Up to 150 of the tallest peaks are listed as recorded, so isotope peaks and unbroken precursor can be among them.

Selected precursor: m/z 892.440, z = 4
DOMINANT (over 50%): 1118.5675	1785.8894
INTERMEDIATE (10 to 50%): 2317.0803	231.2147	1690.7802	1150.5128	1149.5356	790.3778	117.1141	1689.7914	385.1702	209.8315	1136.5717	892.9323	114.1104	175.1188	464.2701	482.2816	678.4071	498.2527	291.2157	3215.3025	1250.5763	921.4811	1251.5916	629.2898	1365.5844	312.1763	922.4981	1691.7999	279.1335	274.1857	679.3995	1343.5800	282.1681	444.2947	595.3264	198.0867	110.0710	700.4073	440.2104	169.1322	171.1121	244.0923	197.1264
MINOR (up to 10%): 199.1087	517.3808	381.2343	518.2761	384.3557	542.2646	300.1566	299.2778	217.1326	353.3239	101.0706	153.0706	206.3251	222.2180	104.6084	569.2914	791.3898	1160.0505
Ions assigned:
y1	175.1188
y2	312.1763
y4	542.2646
y6	790.3778
y9	1149.5356
y10	1250.5763
y11	1365.5844
y14	1689.7914
b1	282.1681
b2	381.2343
b3	482.2816
b5	678.4071
b7	921.4811
b8^2+	518.2761
b9	1136.5717
y20-H2O^2+	1150.5128
b3-H2O	464.2701
b9-H2O	1118.5675
internal PV-CO	169.1322
internal TP-CO	171.1121
internal PV	197.1264
internal TP	199.1087
internal NE	244.0923
internal GEI	300.1566
internal PTGE	385.1702
internal PVNE	440.2104
internal PTGEI	498.2527
internal PTGEIM	629.2898
immonium Q	101.0706
immonium H	110.0710
reporter	114.1104
reporter	117.1141
Candidates, best first:
- [+144.1021]-HVTPVNENTIPTGEIMPVQDTPFDFTTEHR (99%)
Modified residues: an iTRAQ 4-plex tag on the N-terminus | Molecular formula: C154[13C]3H240N41[15N]O51S | Cleavages seen: 15 of 29 | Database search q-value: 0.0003 | Observed mass: 3565.731 Da

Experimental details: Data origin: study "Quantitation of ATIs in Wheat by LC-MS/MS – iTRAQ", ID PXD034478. Species in the dataset: Triticum aestivum and Triticum turgidum subsp. durum. Digestion: trypsin. Instrument | Q Exactive HF.